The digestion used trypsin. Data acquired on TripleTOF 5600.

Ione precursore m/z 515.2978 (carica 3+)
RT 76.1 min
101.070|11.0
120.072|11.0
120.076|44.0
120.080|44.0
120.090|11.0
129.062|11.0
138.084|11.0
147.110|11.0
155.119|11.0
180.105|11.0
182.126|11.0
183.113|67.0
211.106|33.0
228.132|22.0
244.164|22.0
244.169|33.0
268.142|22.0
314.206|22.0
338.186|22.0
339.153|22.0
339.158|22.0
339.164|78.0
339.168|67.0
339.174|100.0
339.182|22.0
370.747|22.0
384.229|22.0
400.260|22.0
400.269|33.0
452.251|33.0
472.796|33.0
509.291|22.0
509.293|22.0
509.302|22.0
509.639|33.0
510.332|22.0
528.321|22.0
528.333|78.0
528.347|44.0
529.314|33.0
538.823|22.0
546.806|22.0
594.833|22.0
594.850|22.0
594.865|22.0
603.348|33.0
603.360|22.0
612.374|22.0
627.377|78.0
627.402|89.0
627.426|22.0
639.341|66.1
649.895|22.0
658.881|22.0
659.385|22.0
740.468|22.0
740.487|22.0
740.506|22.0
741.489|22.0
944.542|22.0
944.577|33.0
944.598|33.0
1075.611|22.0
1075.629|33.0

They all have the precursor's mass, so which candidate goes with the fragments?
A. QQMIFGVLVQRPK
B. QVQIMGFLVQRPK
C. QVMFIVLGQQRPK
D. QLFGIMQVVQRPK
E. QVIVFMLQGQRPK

It is B, QVQIMGFLVQRPK.

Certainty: 0.99
Ion assignments: 101.07 a1 | 120.08 F immonium | 147.11 y1 | 211.11 b2-NH3 | 228.13 b2 | 244.16 y2 | 314.21 y5 2+ | 338.19 b3-H2O | 339.17 b3-NH3 | 370.75 y6 2+ | 400.27 y3 | 452.25 b4-NH3 | 472.80 y8 2+ | 509.29 precursor-H2O 3+ | 528.32 y4 | 594.85 y10 2+ | 627.40 y5 | 639.34 b6-H2O | 658.88 y11 2+ | 659.39 y11 2+ isotope | 740.49 y6 | 944.58 y8 | 1075.61 y9